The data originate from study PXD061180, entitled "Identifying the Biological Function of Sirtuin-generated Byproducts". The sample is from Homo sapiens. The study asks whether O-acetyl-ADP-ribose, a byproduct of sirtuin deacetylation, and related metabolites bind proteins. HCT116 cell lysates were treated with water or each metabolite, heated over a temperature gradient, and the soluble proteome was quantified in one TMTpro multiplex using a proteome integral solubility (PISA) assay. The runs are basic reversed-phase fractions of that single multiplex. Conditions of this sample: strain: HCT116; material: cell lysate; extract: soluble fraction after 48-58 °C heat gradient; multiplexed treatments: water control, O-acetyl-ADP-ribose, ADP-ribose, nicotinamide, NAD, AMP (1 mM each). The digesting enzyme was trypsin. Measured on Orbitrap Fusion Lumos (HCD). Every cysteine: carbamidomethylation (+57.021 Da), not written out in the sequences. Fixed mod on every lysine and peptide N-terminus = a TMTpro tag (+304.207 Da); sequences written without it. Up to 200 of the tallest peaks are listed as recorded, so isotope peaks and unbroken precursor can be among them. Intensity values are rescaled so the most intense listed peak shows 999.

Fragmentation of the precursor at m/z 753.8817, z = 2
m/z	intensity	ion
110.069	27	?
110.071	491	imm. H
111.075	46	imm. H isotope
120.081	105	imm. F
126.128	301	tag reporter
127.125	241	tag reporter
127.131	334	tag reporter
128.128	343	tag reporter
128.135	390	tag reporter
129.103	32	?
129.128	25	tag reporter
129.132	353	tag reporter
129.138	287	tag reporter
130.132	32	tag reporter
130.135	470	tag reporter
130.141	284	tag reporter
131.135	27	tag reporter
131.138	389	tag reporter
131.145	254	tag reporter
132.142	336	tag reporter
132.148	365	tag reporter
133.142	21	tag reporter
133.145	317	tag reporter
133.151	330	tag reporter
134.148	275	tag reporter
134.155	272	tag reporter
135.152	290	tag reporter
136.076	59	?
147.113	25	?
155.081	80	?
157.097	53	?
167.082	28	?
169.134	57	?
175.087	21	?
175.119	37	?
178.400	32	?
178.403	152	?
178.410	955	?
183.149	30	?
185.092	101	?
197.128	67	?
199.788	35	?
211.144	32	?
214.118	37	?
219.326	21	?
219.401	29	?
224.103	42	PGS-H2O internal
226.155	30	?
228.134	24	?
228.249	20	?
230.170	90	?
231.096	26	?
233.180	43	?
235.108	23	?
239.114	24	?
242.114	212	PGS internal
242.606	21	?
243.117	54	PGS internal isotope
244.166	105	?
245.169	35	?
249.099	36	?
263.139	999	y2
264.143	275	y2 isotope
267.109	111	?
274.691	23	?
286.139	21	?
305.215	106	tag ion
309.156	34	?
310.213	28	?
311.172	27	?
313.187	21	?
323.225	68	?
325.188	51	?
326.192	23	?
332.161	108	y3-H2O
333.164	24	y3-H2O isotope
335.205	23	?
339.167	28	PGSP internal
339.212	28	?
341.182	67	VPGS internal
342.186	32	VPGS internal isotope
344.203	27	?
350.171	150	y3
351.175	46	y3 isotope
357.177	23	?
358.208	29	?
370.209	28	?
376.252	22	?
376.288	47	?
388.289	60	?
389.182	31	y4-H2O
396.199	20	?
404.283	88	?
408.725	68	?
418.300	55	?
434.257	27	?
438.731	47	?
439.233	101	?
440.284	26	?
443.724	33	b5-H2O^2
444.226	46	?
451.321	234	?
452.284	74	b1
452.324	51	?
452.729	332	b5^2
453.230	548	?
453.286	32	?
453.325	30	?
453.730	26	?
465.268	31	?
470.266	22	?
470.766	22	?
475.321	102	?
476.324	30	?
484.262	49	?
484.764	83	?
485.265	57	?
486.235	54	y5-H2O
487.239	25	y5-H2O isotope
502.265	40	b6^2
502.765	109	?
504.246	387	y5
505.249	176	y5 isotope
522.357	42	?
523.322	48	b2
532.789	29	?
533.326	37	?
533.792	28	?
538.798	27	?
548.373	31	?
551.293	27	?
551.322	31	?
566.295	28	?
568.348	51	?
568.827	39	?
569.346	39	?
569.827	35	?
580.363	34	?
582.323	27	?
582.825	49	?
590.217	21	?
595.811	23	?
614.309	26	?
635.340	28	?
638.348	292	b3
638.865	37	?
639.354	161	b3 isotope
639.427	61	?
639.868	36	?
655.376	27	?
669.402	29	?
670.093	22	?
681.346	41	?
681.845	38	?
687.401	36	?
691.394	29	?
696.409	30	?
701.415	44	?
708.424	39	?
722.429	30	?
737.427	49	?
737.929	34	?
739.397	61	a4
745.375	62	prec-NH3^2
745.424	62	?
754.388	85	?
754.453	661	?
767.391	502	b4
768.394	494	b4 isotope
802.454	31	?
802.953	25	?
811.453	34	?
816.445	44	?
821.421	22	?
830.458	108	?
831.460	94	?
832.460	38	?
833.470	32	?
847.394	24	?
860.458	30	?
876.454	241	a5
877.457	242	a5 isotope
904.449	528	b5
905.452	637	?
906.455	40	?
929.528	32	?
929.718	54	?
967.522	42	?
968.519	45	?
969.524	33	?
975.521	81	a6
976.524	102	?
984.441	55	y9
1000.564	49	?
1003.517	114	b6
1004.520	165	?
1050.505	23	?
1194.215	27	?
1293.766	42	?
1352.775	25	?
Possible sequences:
1) FADEHVPGSPF | 0.99
Molecular formula: C64[13C]7H100N14[15N]2O20 | Theoretical neutral mass: 1505.7475 Da | Error: +0.9 ppm | Cleavages seen: 8 of 10 | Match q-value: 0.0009 | Source protein: Filamin-B (FLNB, O75369) | Observed mass: 1505.749 Da